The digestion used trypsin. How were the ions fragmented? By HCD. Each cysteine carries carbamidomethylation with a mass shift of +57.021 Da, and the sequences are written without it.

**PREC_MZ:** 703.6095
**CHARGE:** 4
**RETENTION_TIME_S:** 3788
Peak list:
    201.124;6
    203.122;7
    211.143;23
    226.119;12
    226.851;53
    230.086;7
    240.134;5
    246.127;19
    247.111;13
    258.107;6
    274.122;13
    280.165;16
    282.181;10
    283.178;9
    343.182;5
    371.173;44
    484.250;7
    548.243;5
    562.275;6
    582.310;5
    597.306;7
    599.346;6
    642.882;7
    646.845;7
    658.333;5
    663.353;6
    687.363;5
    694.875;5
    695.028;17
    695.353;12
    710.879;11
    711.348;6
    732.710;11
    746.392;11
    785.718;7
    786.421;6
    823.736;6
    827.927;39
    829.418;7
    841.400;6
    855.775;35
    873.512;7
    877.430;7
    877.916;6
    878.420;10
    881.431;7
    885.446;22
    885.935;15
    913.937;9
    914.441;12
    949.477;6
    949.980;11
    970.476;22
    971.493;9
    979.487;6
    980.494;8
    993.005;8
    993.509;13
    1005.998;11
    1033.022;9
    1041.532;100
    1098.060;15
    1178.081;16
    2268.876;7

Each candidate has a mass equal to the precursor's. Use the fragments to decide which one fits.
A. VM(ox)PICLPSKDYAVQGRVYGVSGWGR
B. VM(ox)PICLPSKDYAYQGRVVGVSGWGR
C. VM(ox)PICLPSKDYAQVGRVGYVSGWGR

Option C.

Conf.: secure
Annotation: [(562.275, "y5"), (881.431, "y8"), (980.494, "y9"), (597.306, "y11++"), (646.845, "y12++"), (710.879, "y13++"), (746.392, "y14++"), (827.927, "y15++"), (885.446, "y16++"), (949.477, "y17++"), (993.005, "y18++"), (1041.532, "y19++"), (1098.060, "y20++"), (1178.081, "y21++"), (785.718, "y21+++"), (855.775, "y23+++"), (247.111, "b2"), (914.441, "b8"), (663.353, "b18+++"), (1033.022, "y19-NH3++"), (280.165, "b3-CH4SO"), (829.418, "b15-H2O++"), (211.143, "int(PI)"), (246.127, "int(IC-CO)"), (274.122, "int(IC)"), (371.173, "int(PIC)"), (949.980, "y17++ iso1"), (993.509, "y18++ iso1")]